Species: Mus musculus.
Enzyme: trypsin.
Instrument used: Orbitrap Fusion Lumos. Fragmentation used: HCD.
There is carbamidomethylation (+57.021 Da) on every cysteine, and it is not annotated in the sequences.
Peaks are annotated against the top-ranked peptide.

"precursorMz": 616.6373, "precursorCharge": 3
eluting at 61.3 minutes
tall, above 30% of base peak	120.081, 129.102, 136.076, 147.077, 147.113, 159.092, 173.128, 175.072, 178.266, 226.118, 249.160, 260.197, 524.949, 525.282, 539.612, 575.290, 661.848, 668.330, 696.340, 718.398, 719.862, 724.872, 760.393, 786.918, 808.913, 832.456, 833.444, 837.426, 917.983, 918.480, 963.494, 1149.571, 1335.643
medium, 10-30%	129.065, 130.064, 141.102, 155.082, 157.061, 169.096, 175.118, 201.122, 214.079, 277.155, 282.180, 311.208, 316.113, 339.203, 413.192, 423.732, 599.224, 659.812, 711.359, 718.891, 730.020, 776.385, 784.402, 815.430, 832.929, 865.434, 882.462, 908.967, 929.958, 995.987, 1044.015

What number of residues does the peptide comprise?
Its length is 17 residues.

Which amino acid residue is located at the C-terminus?
Residue: lysine (K).

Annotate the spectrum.
y1 = 147.113, y2 = 260.197, y8 = 832.456, y9 = 963.494, y10 = 1149.571, y10 2+ = 575.290, y11 = 1335.643, y11 2+ = 668.330, y12 2+ = 724.872, y13 2+ = 760.393, y14 2+ = 808.913, y14 3+ = 539.612, y15 2+ = 837.426, b2 = 175.072, y1-H2O = 129.102, y8-NH3 = 815.430, y11-NH3 2+ = 659.812, b2-H2O = 157.061, b3-H2O = 214.079, a2 = 147.077, int PA-CO = 141.102, int GP = 155.082, int PA = 169.096, int GPA = 226.118, int PAL = 282.180, int GPAL = 339.203, imm W = 159.092

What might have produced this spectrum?
SSGPALWWMNGSGKEIK, probability 0.90